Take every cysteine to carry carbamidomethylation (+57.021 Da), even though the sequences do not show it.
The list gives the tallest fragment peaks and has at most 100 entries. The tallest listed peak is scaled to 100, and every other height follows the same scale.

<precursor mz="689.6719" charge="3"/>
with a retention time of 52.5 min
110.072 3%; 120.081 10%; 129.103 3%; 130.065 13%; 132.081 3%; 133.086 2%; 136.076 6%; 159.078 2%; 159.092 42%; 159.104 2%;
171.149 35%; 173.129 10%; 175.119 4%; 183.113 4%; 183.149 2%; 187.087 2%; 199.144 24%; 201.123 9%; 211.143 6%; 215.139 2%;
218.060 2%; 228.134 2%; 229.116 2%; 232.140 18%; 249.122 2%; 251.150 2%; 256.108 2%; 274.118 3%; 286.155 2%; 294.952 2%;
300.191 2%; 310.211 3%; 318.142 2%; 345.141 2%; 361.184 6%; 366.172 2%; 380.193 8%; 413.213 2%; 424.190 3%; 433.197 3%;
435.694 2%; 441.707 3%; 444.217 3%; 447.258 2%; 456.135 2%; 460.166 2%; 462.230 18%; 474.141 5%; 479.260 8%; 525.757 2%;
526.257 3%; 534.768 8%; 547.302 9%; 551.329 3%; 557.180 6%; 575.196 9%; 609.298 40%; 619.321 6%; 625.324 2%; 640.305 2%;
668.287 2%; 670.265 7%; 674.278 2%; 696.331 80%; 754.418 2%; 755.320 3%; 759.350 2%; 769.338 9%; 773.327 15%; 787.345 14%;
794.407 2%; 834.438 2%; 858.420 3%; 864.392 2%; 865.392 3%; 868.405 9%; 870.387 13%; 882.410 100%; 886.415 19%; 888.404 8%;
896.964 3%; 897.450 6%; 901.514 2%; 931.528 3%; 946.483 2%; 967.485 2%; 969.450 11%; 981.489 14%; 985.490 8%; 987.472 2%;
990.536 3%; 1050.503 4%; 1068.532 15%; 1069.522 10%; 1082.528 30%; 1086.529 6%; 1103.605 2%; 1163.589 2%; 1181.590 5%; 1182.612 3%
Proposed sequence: VVTGGEDDLVTVWSFTEGR, probability 99%
Theoretical neutral mass: 2065.9956 Da
Mass error: -0.9 ppm
Bond coverage: 13 of 18
Protein match: Dystrophia myotonica WD repeat-containing protein (DMWD, Q09019)
Protein positions: 341-359
Precursor neutral mass: 2065.994 Da
Marked peaks:
120.081,imm F
159.078,int. TG
159.092,imm W
171.149,a2
173.129,int. VT-28
175.119,y1
183.113,int. VT-18
199.144,b2
201.123,int. VT
229.116,int. DL
232.140,y2
249.122,int. FT
256.108,int. WS-18
274.118,int. WS
286.155,int. VW
300.191,b3
345.141,int. TGGE
361.184,y3
433.197,y7-17^2
441.707,y7^2
444.217,y4-18
462.230,y4
609.298,y5
696.331,y6
755.320,b8-18
773.327,b8
858.420,a9
864.392,y7-18
865.392,y7-17
868.405,b9-18
882.410,y7
886.415,b9
981.489,y8
985.490,b10
1068.532,b11-18
1082.528,y9
1086.529,b11
1163.589,y10-18
1181.590,y10

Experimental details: This sample is of Homo sapiens origin. Dissociation method: HCD.